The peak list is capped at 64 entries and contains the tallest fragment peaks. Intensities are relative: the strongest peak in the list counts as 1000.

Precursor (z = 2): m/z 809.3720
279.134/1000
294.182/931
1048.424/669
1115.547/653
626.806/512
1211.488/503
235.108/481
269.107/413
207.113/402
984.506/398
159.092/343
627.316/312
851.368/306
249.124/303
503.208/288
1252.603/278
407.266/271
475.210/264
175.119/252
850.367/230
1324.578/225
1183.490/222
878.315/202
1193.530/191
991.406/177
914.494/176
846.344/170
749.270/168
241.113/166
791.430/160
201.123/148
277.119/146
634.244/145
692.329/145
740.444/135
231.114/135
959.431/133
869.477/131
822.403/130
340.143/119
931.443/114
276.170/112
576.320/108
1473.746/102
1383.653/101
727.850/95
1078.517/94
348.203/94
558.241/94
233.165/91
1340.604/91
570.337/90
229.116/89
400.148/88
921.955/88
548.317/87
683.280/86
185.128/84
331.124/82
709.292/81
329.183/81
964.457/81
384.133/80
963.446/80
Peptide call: YAMHMDELGYLFK
Chance of being right: 0.90
Also possible: none in contention
Monoisotopic mass: 1616.7367 Da
Precursor error: -4.5 ppm
Share of listed intensity explained: 60%
Bond coverage: 11 of 12
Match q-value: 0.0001
Explained peaks:
  207.113 a2
  235.108 b2
  241.113 int MH-CO
  269.107 int MH
  276.170 y2-H2O
  294.182 y2
  340.143 int AMH
  384.133 int HMD
  400.148 int MHM
  407.266 y3
  475.210 a4
  503.208 b4
  570.337 y4
  626.806 y10^2+
  634.244 b5
  692.329 y11^2+
  727.850 y12^2+
  740.444 y6
  749.270 b6
  869.477 y7
  878.315 b7
  984.506 y8
  991.406 b8
  1048.424 b9
  1115.547 y9
  1183.490 a10
  1211.488 b10
  1252.603 y10
  1324.578 b11
  1383.653 y11

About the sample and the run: Biological source: Bombyx mori. The digestion used trypsin. The spectra come from Orbitrap Exploris 480, and fragmentation was by HCD.